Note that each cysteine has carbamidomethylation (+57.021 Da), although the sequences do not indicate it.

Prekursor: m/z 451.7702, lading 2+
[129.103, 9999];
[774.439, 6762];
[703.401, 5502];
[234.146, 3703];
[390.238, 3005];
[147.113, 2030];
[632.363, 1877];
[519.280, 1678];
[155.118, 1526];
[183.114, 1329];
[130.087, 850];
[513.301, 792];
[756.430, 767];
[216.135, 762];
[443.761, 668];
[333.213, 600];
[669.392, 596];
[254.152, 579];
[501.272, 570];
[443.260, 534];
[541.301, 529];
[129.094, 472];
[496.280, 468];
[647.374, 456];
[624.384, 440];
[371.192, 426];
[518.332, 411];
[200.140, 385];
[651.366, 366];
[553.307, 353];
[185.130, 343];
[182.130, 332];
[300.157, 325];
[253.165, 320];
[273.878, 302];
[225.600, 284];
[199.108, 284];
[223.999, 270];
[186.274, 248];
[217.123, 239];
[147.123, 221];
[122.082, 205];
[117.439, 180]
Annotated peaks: y1+ +K (147.113), y2+ +S (234.146), y3+ +V (333.213), y4+ +G (390.238), y5+ +E (519.280), y6+ +L (632.363), y7+ +A (703.401), y8+ +A (774.439), b2+ +KA (200.140), b5+ +ALE (513.301), b7+ +GV (669.392), b8+ +S (756.430), y1-H2O+ (129.103), y1-NH3+ (130.087), y2-H2O+ (216.135), y5-H2O+ (501.272), b2-H2O+ (182.130), b2-NH3+ (183.114), b3-H2O+ (253.165), b3-NH3+ (254.152), b5-NH3+ (496.280), b6-NH3+ (553.307), prec-NH3++ (443.260), int(AL) (185.130), int(LEG) (300.157), int(ALEG) (371.192)
Top hit: KAALEGVSK
Posterior probability: 0.99
Runners-up: n/a
Monoisotopic mass: 901.5233 Da; Share of listed intensity explained: 86%; Backbone bonds with an ion: 8 of 8; Protein match: E3 ubiquitin-protein ligase TRIM32 (TRIM32, Q13049); Protein positions: 167-175

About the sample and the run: The sample comes from Homo sapiens. Protein digestion was performed with trypsin. The spectra were recorded with HCD fragmentation.